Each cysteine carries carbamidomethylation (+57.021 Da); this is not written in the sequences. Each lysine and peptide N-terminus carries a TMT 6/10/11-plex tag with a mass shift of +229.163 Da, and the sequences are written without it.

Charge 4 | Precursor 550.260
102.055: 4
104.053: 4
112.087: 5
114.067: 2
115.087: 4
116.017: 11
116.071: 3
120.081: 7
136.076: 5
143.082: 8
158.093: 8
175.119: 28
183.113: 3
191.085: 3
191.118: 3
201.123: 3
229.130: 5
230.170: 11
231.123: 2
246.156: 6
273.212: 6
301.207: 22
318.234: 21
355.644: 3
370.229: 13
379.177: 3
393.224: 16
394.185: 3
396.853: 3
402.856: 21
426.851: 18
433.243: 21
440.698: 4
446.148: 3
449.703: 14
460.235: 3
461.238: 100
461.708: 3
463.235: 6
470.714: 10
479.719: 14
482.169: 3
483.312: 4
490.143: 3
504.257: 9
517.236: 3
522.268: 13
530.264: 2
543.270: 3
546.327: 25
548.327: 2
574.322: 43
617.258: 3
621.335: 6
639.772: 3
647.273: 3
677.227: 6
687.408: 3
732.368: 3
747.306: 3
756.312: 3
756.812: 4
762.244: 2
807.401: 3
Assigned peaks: y1 +R (175.12) | y2 +A (246.16) | y3 +F (393.22) | y4 +E (522.27) | y5 +V (621.34) | y7 +GE (807.40) | y11²⁺ (647.27) | y13²⁺ +SM (756.31) | b1 +A (301.21) | b2 +C (461.24) | b3 +L (574.32) | b4 +I (687.41) | y1-NH3 (158.09) | y2-NH3 (229.13) | y4-H2O (504.26) | y6-H2O (732.37) | y13-H2O²⁺ (747.31) | a1 (273.21) | a2 (433.24) | a3 (546.33) | internal-IS-H2O (183.11) | internal-IS (201.12) | imm(E) (102.06) | imm(M) (104.05) | imm(R-NH3) (112.09) | imm(F) (120.08) | imm(Y) (136.08) | tag ion (230.17) | y13²⁺ isotope (756.81)
Hits: {"ACLISMGYDLGEVEFAR with a calcium ion in place of two protons (+37.947 Da); the site is not settled": "strong, 90%"}
Protein: Alpha-actinin-3 (Actn3, O88990)
Position in protein: 786-802
Observed mass: 2197.011 Da

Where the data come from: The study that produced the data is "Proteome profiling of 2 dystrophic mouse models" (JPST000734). Organism: Mus musculus. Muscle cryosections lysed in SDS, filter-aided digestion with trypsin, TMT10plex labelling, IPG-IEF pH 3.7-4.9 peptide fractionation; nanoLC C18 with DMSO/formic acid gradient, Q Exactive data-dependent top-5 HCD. The proteins underwent trypsin digestion. Instrument: Q Exactive, HCD.